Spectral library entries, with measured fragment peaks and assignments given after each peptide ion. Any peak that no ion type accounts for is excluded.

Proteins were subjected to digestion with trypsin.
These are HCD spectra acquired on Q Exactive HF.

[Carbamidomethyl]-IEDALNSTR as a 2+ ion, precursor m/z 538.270
143.1187 100 a1
158.0930 10 y1-NH3
175.1193 27 y1
272.1626 20 a2
300.1573 6 b2
415.1836 8 b3
477.2426 16 y4
590.3323 12 y5
661.3618 27 y6
776.3894 71 y7
887.4185 8 y8-H2O
905.4337 59 y8
Chance of being right: 85%